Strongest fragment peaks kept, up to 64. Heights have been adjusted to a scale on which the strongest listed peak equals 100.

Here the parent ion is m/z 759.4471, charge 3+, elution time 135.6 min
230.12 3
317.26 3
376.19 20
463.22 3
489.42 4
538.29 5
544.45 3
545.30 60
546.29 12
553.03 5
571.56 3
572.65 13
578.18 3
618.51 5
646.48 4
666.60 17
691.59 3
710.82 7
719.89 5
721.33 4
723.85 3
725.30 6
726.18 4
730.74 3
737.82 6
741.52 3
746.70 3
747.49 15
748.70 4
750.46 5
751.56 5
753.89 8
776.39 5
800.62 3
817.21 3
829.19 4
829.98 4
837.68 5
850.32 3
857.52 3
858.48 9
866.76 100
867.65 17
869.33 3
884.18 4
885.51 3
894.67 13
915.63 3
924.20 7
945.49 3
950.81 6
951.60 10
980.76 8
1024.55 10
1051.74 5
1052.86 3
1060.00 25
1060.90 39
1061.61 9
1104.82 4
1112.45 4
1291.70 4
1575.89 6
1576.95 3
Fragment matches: 376.19 [y1 +K[+229.1629]], 489.42 [y2 +L], 618.51 [y3 +E], 747.49 [y4 +E], 1104.82 [y5 +K[+229.1629]], 666.60 [y7++ +NL], 866.76 [y11++], 924.20 [y12++ +N[+0.9840]], 980.76 [y13++ +L], 317.26 [b1 +[+229.1629]-S], 545.30 [b3 +LN[+0.9840]], 945.49 [b7], 829.98 [b11++], 894.67 [b12++ +E], 753.89 [p-H2O+++], 546.29 [b3 isotope]
Call: [+229.1629]-SLN[+0.9840]GTIENLK[+229.1629]EELK[+229.1629] (confidence 98%)
Modified residues: a TMT 6/10/11-plex tag on the N-terminus, deamidation on N3, a TMT 6/10/11-plex tag on K10 and a TMT 6/10/11-plex tag on K14
Calculated mass: 2275.3244 Da
Precursor error: -2.1 ppm
Backbone bonds with an ion: 9 of 13
Protein's organism: Homo sapiens
Precursor neutral mass: 2275.319 Da

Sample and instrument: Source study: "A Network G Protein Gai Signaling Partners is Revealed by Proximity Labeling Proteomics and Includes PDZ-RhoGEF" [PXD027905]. The sample under study is from Homo sapiens. The digest was prepared with trypsin. Fragmentation by CID; spectra measured on Orbitrap Fusion. The fragment scans are low resolution (about ±0.5 m/z).